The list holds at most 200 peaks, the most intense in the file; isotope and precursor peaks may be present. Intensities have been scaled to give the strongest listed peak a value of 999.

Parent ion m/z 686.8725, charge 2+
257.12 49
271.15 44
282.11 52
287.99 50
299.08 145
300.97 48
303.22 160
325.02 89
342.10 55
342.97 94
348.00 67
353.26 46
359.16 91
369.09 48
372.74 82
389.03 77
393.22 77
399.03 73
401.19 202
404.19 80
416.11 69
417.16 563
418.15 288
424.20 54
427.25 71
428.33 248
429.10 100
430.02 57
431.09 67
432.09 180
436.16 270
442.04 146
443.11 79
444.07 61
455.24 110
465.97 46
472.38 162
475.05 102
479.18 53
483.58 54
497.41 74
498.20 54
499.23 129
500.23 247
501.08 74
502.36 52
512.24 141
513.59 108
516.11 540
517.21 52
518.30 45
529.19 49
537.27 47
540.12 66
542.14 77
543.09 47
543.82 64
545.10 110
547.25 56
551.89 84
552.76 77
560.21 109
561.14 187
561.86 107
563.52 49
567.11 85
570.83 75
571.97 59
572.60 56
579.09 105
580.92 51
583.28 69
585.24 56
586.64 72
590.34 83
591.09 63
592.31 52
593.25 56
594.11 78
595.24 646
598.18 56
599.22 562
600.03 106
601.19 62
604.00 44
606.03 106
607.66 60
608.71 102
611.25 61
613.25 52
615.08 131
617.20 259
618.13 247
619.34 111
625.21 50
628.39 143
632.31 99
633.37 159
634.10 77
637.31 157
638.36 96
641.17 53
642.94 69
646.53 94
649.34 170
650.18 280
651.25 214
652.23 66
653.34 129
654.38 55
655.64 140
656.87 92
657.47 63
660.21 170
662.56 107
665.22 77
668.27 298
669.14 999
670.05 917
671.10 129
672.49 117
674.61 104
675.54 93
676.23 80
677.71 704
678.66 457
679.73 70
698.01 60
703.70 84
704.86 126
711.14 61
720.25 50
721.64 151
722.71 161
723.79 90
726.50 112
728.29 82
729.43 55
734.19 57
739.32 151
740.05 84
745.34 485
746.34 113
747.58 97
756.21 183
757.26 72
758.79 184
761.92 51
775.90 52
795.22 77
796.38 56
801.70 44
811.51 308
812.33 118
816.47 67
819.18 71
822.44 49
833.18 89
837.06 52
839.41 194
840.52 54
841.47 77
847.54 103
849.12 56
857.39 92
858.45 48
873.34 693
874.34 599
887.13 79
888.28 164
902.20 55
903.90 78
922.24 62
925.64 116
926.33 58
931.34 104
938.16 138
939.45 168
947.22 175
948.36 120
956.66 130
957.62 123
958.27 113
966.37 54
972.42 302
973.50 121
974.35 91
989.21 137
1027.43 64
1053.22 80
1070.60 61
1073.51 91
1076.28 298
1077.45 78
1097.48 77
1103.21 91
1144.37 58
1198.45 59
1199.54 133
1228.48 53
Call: VGLMVQQTVNQR (confidence 99%)
Formula: C57H101N19O18S
Calculated mass: 1371.7293 Da
Error: +0.9 ppm
Intensity explained: 24%
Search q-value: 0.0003
Residues whose order the peaks leave open: V1-M4, Q11-R12
Fragment annotation: y(2) 303.22; y(3) 417.16; y(4) 516.11; y(5) 617.20; y(6) 745.34; y(7) 873.34; y(8) 972.42; b(4) 401.19; b(5) 500.23; b(8) 857.39; y(4)-NH3 499.23; y(5)-H2O 599.22; y(10)-NH3 1199.54; b(6)-NH3 611.25; b(7)-NH3 739.32; b(8)-H2O 839.41; b(9)-NH3 939.45; y(6)-NH3 or a(7) 728.29; precursor-H2O^2 677.71; b(5)+i 501.08; y(4)+i 517.21; y(5)-H2O+i 600.03; y(6)+i 746.34; b(8)-H2O+i 840.52; b(8)+i 858.45; y(8)+i 973.50

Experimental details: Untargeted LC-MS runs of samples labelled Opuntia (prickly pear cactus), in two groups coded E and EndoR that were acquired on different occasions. Protease: trypsin. Fragmentation used: CID. Fragment m/z values are accurate only to about 0.5.